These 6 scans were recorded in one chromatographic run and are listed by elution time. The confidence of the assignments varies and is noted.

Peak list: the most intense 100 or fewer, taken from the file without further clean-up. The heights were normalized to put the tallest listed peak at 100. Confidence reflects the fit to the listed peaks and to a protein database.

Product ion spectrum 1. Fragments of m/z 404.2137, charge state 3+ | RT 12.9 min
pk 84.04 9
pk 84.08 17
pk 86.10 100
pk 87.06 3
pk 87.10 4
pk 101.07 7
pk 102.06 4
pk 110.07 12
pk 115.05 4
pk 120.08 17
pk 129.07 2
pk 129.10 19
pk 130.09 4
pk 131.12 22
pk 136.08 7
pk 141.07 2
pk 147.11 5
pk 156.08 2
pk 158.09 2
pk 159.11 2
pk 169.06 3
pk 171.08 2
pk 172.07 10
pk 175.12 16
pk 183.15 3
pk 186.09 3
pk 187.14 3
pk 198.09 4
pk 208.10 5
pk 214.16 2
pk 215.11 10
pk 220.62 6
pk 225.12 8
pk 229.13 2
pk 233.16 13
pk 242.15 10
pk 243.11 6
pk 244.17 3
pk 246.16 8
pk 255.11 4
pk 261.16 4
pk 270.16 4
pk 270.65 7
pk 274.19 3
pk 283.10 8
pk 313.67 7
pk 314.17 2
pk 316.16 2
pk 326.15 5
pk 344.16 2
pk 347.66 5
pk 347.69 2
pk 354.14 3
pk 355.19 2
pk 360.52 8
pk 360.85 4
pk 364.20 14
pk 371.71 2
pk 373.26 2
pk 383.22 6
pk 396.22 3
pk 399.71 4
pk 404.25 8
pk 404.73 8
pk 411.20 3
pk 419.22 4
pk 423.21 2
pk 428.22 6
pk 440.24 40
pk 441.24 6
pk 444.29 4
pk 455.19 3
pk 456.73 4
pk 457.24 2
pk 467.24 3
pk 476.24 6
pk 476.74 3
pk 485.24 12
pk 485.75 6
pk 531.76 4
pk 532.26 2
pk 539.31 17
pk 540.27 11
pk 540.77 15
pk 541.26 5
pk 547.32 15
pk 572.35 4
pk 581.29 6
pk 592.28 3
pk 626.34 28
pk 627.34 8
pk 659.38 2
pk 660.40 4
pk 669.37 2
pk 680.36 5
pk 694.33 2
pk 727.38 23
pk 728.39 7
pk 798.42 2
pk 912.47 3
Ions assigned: -
Assignment: unassigned
Measured neutral mass: 1209.619 Da

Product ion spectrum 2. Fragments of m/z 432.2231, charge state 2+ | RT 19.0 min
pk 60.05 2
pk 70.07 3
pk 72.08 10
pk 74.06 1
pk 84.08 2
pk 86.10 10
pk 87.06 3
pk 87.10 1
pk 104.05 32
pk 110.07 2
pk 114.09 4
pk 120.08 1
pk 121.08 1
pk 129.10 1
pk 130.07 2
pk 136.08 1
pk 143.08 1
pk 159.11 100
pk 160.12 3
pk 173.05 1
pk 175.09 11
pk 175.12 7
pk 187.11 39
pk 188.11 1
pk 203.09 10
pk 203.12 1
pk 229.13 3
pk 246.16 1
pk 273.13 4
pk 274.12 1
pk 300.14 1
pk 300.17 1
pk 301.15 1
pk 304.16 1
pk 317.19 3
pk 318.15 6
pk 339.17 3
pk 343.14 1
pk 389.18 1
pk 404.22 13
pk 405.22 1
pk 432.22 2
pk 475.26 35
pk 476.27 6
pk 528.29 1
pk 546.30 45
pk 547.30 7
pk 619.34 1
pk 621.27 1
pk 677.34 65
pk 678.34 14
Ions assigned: -
Assignment: no confident match
Measured neutral mass: 862.432 Da

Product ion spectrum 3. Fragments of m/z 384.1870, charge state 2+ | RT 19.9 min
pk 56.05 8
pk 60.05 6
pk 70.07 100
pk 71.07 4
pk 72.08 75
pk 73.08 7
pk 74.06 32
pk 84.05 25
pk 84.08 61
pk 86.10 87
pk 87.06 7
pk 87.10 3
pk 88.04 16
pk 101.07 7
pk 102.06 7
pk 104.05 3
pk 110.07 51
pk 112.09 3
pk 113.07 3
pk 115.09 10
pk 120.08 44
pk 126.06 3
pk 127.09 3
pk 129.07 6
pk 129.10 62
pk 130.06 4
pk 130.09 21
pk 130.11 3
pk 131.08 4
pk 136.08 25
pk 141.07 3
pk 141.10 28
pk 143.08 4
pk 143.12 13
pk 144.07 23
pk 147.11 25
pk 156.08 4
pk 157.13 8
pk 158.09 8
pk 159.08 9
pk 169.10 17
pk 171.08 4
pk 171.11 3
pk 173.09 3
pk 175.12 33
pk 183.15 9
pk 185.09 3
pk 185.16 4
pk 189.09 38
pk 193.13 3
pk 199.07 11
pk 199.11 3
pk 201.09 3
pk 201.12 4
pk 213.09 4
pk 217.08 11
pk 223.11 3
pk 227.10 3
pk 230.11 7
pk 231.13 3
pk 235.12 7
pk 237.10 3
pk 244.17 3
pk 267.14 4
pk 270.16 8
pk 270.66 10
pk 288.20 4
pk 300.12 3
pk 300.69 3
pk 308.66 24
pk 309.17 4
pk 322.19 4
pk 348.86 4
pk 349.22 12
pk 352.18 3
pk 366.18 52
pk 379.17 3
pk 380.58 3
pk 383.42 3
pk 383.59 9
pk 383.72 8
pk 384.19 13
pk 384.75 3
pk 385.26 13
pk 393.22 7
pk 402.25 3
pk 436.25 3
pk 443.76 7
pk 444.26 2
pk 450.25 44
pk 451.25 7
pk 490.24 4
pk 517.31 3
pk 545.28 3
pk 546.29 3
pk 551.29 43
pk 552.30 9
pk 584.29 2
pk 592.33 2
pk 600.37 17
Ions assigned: 450.25: y4+, 120.08: immonium F, 551.29: y5+, 189.09: a2+, 175.12: y1+, 74.06: immonium T, 88.04: a1+, 384.19: p++, 217.08: b2+, 199.07: b2-H2O+, 552.30: y5+ iso1, 158.09: y1-NH3+, 451.25: y4+ iso1, 393.22: y3+, 230.11: internal-TGA, 322.19: y2+, 267.14: y5-H2O++, 112.09: immonium R-NH3, 300.12: b3-H2O+
Assignment: DTTGAFR
Certainty: likely, 80%
Other possibilities: -
Measured neutral mass: 766.359 Da

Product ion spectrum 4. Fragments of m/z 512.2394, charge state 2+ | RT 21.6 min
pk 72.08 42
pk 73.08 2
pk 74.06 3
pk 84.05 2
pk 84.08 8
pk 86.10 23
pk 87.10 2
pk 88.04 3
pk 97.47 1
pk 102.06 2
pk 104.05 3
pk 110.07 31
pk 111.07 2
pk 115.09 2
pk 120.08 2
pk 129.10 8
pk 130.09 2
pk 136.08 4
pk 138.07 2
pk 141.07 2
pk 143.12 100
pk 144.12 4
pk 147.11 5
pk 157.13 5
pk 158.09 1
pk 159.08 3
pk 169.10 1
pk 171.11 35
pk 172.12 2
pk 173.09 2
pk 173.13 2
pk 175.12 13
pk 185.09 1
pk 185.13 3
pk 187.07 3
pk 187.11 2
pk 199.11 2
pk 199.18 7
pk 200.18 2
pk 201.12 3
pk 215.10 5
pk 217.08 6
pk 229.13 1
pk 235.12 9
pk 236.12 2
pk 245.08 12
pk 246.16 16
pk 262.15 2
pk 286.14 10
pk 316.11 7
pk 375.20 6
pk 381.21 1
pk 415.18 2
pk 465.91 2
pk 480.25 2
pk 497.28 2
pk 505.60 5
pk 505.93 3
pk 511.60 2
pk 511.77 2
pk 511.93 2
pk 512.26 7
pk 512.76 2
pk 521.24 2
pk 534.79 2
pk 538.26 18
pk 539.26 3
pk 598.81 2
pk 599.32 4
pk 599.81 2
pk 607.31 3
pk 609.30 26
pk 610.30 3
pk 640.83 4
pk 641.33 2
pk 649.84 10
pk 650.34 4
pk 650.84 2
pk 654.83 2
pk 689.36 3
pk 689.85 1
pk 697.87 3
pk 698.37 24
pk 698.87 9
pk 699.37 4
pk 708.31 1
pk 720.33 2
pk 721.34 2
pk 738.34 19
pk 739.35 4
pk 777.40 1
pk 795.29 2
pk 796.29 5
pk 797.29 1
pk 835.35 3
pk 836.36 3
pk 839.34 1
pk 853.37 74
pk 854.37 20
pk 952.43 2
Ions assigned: 143.12: a2+, 853.37: y7+, 72.08: immonium V, 171.11: b2+, 854.37: y7+ iso1, 246.16: y2+, 175.12: y1+, 245.08: internal-ED, 217.08: internal-SE, 375.20: y3+, 144.12: a2+ iso1, 88.04: immonium D, 835.35: y7-H2O+, 120.08: immonium F, 102.06: immonium E, 84.05: immonium E-H2O, 73.08: immonium V iso1, 187.11: internal-VS, 172.12: b2+ iso1, 229.13: y2-NH3+, 158.09: y1-NH3+, 169.10: internal-VS-H2O
Assignment: AVSEDFEAR
Certainty: likely, 70%
Other possibilities: -
Measured neutral mass: 1022.464 Da

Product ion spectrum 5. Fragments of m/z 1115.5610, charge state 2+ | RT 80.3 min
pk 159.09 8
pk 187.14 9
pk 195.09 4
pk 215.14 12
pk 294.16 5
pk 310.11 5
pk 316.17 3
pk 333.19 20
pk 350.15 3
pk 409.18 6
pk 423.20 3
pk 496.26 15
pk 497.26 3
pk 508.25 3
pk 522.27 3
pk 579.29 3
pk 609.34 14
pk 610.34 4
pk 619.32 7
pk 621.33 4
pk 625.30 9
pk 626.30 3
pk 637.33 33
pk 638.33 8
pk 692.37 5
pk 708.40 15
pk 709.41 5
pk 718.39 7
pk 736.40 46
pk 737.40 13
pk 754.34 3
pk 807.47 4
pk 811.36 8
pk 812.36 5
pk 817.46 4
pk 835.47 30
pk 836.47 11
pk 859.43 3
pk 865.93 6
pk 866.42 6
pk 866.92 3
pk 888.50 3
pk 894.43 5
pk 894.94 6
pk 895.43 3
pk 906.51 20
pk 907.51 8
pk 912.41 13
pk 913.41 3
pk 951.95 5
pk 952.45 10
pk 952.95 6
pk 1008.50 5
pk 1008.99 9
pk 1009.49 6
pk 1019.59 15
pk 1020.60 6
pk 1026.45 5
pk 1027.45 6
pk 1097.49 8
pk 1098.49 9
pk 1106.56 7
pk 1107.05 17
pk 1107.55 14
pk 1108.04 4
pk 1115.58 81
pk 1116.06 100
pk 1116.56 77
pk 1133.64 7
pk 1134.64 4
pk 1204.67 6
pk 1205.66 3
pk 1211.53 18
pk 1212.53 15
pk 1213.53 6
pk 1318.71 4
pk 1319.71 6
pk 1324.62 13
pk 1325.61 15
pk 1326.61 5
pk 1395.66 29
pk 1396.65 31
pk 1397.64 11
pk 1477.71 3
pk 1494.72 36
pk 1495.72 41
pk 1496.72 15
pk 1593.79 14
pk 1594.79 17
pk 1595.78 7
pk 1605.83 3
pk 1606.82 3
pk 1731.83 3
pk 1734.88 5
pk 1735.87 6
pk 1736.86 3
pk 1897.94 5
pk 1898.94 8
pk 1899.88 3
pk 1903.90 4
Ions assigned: -
Assignment: unassigned
Measured neutral mass: 2229.107 Da

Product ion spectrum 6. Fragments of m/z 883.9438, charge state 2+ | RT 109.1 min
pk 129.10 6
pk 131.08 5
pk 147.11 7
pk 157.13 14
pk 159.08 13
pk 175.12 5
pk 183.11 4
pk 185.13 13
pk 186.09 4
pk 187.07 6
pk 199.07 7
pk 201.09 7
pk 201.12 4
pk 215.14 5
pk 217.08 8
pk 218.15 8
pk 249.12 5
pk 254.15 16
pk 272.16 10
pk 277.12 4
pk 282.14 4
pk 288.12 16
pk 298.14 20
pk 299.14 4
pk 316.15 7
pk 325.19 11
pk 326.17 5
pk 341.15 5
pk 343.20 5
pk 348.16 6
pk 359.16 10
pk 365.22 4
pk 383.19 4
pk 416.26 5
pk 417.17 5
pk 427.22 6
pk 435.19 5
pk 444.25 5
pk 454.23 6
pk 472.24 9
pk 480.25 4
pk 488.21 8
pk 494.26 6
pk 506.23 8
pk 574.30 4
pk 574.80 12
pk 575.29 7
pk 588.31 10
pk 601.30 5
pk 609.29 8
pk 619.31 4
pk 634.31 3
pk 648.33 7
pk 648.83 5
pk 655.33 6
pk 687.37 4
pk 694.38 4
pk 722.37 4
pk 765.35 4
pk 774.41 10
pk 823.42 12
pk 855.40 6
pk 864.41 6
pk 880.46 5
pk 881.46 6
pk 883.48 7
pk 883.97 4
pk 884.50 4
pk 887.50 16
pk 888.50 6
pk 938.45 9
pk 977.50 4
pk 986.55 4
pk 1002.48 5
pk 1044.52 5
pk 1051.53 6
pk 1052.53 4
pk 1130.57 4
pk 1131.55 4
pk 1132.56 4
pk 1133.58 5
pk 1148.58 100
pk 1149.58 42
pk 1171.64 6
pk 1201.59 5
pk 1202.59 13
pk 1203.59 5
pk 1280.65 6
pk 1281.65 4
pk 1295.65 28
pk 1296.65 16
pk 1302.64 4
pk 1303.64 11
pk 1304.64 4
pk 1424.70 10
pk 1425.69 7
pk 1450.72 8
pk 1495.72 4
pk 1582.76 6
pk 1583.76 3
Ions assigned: -
Assignment: none found
Measured neutral mass: 1765.873 Da
Seems to contain ions of: DTVFTGTYWTLFDAK (2+, m/z 882.93): 147.11: y1+, 217.08: b2+, 218.15: y2+, 316.15: b3+, 480.25: y4+, 880.46: y7+, 1201.59: y10+, 1302.64: y11+

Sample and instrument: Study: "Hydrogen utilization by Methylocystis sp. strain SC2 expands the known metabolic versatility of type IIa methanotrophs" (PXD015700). Sample organism: Methylocystis hydrogenophila. Sample details: strain: SC2; material: cells. Proteins were subjected to digestion with trypsin. Acquired on Q Exactive.